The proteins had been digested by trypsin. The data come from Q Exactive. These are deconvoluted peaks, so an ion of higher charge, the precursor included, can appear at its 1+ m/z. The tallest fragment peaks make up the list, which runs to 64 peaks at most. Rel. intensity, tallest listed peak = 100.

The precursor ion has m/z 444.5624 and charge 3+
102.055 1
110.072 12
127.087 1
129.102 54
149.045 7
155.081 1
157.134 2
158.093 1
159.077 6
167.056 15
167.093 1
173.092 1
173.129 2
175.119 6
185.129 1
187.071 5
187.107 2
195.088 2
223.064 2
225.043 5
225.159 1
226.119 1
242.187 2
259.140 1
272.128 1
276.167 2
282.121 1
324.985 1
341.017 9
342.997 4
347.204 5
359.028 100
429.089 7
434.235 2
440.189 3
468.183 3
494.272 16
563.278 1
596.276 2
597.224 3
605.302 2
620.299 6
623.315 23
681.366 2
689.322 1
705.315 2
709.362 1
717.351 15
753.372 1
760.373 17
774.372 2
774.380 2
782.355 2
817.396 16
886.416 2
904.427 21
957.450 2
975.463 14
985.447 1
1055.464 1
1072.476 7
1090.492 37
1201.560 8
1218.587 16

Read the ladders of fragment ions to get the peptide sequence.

Precursor record: m/z 444.5624 | charge 3+ | neutral mass 1330.665 Da.

y series, read from the C-terminus, beginning at water plus a proton (19.018):
y1 175.119: +156.101 = R
y2 276.167: +101.048 = T
y3 347.204: +71.037 = A
y4 494.272: +147.068 = F
y5 623.315: +129.043 = E
y6 760.373: +137.058 = H
y7 817.396: +57.023 = G
y8 904.427: +87.031 = S
y9 975.463: +71.036 = A
y10 1090.492: +115.029 = D
y11 1218.587: +128.095 = K
From the last y ion up to MH+: 113.09 = L/I

b series, read from the N-terminus, starting from a proton (1.007):
b2 242.187: +241.180 = possibly K + L/I
b? 709.362: +467.175 = unidentified residues

Matched peptide: LKDASGHEFATR. Calculated mass: 1330.663 Da. These steps cannot tell L from I.

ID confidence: firm, 99%
Labelled peaks:
175.119  y1
276.167  y2
347.204  y3
494.272  y4
623.315  y5
760.373  y6
817.396  y7
904.427  y8
975.463  y9
1090.492  y10
1218.587  y11
242.187  b2
709.362  b7
158.093  y1-NH3
259.140  y2-NH3
605.302  y5-H2O
886.416  y8-H2O
957.450  y9-H2O
1072.476  y10-H2O
1201.560  y11-NH3
225.159  b2-NH3
681.366  a7
155.081  int(AT-H2O)
159.077  int(AS)
167.093  int(GH-CO)
173.092  int(AT)
187.071  int(DA)
195.088  int(GH)
282.121  int(SGH)
102.055  Imm-E
110.072  Imm-H